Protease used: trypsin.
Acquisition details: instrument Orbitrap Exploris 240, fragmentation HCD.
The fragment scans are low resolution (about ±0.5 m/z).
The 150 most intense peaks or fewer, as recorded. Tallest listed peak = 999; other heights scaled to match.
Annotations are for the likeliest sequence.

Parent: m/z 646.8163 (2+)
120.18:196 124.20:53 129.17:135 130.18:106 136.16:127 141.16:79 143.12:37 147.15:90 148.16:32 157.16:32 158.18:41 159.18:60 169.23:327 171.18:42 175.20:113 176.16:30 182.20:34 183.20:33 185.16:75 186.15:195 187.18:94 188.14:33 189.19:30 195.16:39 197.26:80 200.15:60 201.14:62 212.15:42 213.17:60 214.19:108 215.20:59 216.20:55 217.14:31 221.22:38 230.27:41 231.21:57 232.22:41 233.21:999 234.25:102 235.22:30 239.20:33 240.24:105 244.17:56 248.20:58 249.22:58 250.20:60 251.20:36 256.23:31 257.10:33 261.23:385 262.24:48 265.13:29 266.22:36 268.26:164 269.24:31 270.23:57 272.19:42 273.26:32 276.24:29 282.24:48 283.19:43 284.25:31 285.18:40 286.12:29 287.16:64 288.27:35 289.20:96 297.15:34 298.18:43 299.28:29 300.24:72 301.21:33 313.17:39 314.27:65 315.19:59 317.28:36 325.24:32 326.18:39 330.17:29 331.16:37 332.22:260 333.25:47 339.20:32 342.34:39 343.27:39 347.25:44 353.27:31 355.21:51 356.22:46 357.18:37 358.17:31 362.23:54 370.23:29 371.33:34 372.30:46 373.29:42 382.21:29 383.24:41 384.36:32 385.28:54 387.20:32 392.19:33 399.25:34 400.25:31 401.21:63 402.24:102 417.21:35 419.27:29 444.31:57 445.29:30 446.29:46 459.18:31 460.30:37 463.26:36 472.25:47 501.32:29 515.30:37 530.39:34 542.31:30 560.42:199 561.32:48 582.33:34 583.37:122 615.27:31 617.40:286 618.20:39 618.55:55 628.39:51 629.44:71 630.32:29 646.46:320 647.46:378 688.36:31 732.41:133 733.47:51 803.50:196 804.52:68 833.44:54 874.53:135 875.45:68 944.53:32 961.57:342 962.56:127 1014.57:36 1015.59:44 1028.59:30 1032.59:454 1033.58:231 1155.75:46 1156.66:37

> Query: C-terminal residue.
Residue: arginine (R).

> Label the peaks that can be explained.
175.20 [y1] | 232.22 [y2] | 289.20 [y3] | 530.39 [y5] | 617.40 [y6] | 732.41 [y7] | 803.50 [y8] | 874.53 [y9] | 961.57 [y10] | 1032.59 [y11] | 261.23 [b2] | 332.22 [b3] | 419.27 [b4] | 157.16 [y1-H2O] | 158.18 [y1-NH3] | 214.19 [y2-H2O] | 272.19 [y3-NH3] | 385.28 [y4-NH3] | 944.53 [y10-NH3] | 1014.57 [y11-H2O] | 1015.59 [y11-NH3] | 314.27 [b3-H2O] | 401.21 [b4-H2O] | 120.18 [a1] | 233.21 [a2] | 402.24 [y4 or y8²⁺] | 733.47 [y7 M+1] | 804.52 [y8 M+1] | 875.45 [y9 M+1] | 962.56 [y10 M+1] | 1033.58 [y11 M+1]

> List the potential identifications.
1) M(ox)IASAADSQLGGR (prob. 99%)